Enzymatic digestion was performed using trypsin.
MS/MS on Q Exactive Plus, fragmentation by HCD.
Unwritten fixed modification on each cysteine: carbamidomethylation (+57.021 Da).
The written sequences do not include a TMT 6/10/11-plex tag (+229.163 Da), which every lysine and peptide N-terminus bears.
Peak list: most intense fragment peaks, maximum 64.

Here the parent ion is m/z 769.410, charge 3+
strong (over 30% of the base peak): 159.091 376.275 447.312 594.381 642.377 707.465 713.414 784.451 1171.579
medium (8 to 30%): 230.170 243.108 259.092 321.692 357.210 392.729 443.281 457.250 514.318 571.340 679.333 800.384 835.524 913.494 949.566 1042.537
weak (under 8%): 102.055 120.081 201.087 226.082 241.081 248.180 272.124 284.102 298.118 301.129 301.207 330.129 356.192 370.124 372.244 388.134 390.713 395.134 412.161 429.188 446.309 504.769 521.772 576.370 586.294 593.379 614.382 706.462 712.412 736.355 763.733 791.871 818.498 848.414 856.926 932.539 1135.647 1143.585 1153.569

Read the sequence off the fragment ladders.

With a charge of 3+, the precursor at m/z 769.410 amounts to 2305.208 Da as a neutral molecule.

y ladder from the C-terminus, baseline water + proton = 19.018:
y1 376.275: +357.257 = K(+229.16)
y2 447.312: +71.037 = A
y3 594.381: +147.069 = F
y4 707.465: +113.084 = L/I
y5 835.524: +128.059 = Q
y6 949.566: +114.042 = N
y7 1135.647: +186.081 = W
Mass difference, last y ion to MH+: 1170.57 = a stretch of undetermined residues

Reading from the N-terminal end, the b series starts at a proton (1.007):
b1 301.207: +300.200 = A with the terminal +229.16
b2 372.244: +71.037 = A
b3 443.281: +71.037 = A
b4 514.318: +71.037 = A
b5 571.340: +57.022 = G
b6 642.377: +71.037 = A
b7 713.414: +71.037 = A
b8 784.451: +71.037 = A
b9 913.494: +129.043 = E
b10 1042.537: +129.043 = E
b11 1171.579: +129.042 = E

Result: AAAAGAAAEEEWNQLFAK, 2305.211 Da (calculated). Telling L from I takes more than these masses.

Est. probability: 0.99
Explained peaks:
imm E 102.055
imm F 120.081
imm W 159.091
int(AE) 201.087
whole tag 230.170
int(EE-H2O) 241.081
int(NQ) 243.108
int(EE) 259.092
int(AAE) 272.124
int(WN) 301.129
b1 301.207
int(AEE) 330.129
int(NQL) 356.192
int(EEE-H2O) 370.124
b2 372.244
y1 376.275
int(EEE) 388.134
int(WNQ) 429.188
b3 443.281
y2 447.312
b4 514.318
b5 571.340
y3-H2O 576.370
y3 594.381
a6 614.382
b6 642.377
y4 707.465
b7 713.414
p-NH3+++ 763.733
b8 784.451
y5-NH3 818.498
y5 835.524
b9 913.494
y6-NH3 932.539
y6 949.566
b10 1042.537
y7 1135.647
a11 1143.585
b11-H2O 1153.569
b11 1171.579